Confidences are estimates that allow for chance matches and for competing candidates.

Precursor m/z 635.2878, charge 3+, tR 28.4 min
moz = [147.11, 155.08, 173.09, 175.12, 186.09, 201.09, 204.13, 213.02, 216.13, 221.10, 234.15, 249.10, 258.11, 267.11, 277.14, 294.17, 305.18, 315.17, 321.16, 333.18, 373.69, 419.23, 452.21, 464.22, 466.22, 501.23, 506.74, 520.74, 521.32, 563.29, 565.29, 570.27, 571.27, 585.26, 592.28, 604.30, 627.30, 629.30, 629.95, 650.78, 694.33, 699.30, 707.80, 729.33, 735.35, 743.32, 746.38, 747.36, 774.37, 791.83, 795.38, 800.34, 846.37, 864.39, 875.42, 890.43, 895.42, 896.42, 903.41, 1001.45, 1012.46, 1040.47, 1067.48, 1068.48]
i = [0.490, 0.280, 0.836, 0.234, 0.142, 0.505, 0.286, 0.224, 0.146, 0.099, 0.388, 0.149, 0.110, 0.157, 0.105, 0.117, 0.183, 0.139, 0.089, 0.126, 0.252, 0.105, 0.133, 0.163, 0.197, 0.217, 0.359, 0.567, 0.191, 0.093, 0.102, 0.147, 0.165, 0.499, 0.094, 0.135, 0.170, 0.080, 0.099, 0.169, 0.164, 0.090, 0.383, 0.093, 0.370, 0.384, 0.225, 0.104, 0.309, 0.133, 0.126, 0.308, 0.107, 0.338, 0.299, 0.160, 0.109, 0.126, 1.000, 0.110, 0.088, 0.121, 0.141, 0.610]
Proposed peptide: HRFEGFEHEMNANASK
Confidence in the match: confident
Modifications: none | Elemental formula: C81H118N26O26S | Precursor error: -0.8 ppm | Share of listed intensity explained: 56% | Cleavages seen: 13 of 15 | Protein: Uncharacterized protein (DPMN_099617, A0A9D4LF77) | Position in protein: 15-30 | Protein's organism: Dreissena polymorpha
Fragment ions: 147.11 (y1), 234.15 (y2), 305.18 (y3), 419.23 (y4), 604.30 (y6), 735.35 (y7), 864.39 (y8), 1001.45 (y9), 501.23 (y9(2+)), 294.17 (b2), 570.27 (b4), 627.30 (b5), 774.37 (b6), 903.41 (b7), 452.21 (b7(2+)), 1040.47 (b8), 520.74 (b8(2+)), 585.26 (b9(2+)), 650.78 (b10(2+)), 707.80 (b11(2+)), 743.32 (b12(2+)), 800.34 (b13(2+)), 216.13 (y2-H2O), 846.37 (y8-H2O), 277.14 (b2-NH3), 699.30 (b11-NH3(2+)), 791.83 (b13-NH3(2+)), 746.38 (a6), 875.42 (a7), 186.09 (int. NA), 249.10 (int. EH-H2O), 267.11 (int. EH)
Further peaks fit a co-eluting peptide: AEGDTTEVMEGK (2+), giving 201.09 (b2), 204.13 (y2), 258.11 (b3), 333.18 (y3), 464.22 (y4), 563.29 (y5)

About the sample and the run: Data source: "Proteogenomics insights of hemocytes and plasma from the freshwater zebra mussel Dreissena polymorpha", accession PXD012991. In terms of species, the sample is from Dreissena polymorpha. The proteins underwent trypsin digestion. Instrument of acquisition: Q Exactive.